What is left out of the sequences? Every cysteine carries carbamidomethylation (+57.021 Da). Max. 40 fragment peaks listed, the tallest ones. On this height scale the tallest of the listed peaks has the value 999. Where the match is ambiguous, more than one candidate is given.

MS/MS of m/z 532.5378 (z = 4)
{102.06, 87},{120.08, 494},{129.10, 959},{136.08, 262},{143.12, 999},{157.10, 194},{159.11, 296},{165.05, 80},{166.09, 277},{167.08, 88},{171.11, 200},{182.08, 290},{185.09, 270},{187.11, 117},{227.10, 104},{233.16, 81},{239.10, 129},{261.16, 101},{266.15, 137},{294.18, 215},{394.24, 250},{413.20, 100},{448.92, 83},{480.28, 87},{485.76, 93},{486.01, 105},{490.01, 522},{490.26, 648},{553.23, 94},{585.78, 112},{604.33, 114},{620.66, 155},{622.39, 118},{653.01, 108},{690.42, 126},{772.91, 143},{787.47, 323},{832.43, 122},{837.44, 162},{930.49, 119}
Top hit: GLPSVEAEDKEGKPPISVKF (prob. 0.99)
Mods: none; Precursor error: -1.8 ppm; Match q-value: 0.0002; Taxon: Homo sapiens; Order not fixed by the main ion series: G1-L2, S4-V5, A7-E8, D9-K13, P15-I16, S17-V18
Annotated peaks:
* 166.09 = y1
* 294.18 = y2
* 480.28 = y4
* 690.42 = y6
* 787.47 = y7
* 394.24 = y7^2
* 448.92 = y12^3
* 772.91 = y14^2
* 837.44 = y15^2
* 930.49 = y17^2
* 620.66 = y17^3
* 653.01 = y18^3
* 490.01 = y18^4
* 171.11 = b2
* 143.12 = a2
* 157.10 = internal-PS-CO
* 159.11 = internal-SV-CO
* 167.08 = internal-PS-H2O
* 185.09 = internal-PS
* 187.11 = internal-SV
* 413.20 = internal-PSVE
* 622.39 = internal-PPISVK
* 102.06 = Imm-E
* 120.08 = Imm-F
* 490.26 = y18^4 13C

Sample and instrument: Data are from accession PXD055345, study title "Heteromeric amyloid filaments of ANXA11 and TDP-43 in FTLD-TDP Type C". The sample material stems from Homo sapiens. Conditions of this sample: material: prefrontal cortex, sarkosyl-insoluble filament extract; clinical group: FTLD-TDP type C; extract: sarkosyl-insoluble, chymotrypsin digest; fraction: 4. The digest was prepared with chymotrypsin. The mass spectrometer used was Q Exactive Plus, with HCD as the fragmentation method.